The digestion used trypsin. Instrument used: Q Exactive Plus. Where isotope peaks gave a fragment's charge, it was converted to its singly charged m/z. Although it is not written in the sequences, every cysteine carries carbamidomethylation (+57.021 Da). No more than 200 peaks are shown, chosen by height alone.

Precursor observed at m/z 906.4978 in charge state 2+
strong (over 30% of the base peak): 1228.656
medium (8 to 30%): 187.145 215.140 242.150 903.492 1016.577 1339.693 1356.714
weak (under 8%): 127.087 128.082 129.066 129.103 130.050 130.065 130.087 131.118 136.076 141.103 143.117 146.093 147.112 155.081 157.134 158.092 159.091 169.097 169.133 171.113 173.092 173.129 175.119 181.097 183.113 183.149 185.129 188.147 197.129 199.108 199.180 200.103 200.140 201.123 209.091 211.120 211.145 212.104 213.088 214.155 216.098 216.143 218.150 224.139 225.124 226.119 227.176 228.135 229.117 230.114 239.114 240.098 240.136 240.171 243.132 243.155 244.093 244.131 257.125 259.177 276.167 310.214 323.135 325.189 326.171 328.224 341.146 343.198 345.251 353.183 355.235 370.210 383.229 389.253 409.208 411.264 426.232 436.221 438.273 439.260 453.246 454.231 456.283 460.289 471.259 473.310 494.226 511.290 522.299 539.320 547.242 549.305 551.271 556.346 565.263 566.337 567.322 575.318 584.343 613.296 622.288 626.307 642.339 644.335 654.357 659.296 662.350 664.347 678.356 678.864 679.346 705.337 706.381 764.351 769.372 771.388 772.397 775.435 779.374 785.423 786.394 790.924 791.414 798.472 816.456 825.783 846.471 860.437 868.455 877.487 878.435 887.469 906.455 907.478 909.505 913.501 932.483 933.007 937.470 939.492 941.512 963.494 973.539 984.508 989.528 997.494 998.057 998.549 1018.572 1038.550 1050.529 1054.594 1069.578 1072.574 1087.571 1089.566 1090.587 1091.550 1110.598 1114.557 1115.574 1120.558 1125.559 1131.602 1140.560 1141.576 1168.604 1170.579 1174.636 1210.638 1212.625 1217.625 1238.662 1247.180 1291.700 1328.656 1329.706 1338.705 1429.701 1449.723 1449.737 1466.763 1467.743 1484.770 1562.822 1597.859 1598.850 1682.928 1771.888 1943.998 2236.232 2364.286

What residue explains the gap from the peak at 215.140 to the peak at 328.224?
The gap amounts to 113.084; the matching residue is leucine or isoleucine (L/I) at residue mass 113.084.

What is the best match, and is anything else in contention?
1) TLLQQPDLGALSDALTR: 99%

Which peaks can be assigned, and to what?
129.07 = int. GA, 143.12 = int. LG-CO, 157.13 = int. AL-CO, 158.09 = y1-NH3, 171.11 = int. LG, 173.13 = int. LS-CO, 175.12 = y1, 183.11 = int. LS-H2O, 185.13 = int. AL, 187.15 = a2, 188.15 = a2 iso1, 197.13 = b2-H2O, 199.18 = int. LL-CO, 201.12 = int. LS, 213.09 = int. PD, 214.16 = int. LQ-CO, 215.14 = b2, 216.14 = b2 iso1, 226.12 = int. QP, 227.18 = int. LL, 229.12 = int. DL, 242.15 = int. LQ, 243.16 = int. LQ iso1, 257.13 = int. QQ, 276.17 = y2, 310.21 = b3-H2O, 326.17 = int. PDL, 328.22 = b3, 341.15 = int. QPD, 355.24 = int. LLQ, 370.21 = int. LQQ, 389.25 = y3, 438.27 = b4-H2O, 439.26 = b4-NH3, 454.23 = int. QPDL, 456.28 = b4, 460.29 = y4, 556.35 = a5, 566.34 = b5-H2O, 567.32 = int. PDLGAL, 575.32 = y5, 584.34 = b5, 644.34 = y6-H2O, 662.35 = y6, 678.86 = y13++, 775.44 = y7, 790.92 = y15-NH3++, 791.41 = y15-NH3++ iso1, 846.47 = y8, 903.49 = y9, 909.51 = b8, 1016.58 = y10, 1131.60 = y11, 1210.64 = y12-H2O, 1228.66 = y12, 1338.71 = y13-H2O, 1339.69 = y13-NH3, 1356.71 = y13, 1466.76 = y14-H2O, 1467.74 = y14-NH3, 1484.77 = y14, 1597.86 = y15, 1598.85 = y15 iso1

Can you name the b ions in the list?
b2, b3, b4, b5 and b8.

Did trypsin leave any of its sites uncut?
None present.

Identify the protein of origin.
Formate hydrogenlyase transcriptional activator FlhA (DP202_12660, A0A330GCP3), residues 20 to 36 (other genes whose proteins hold it: 6).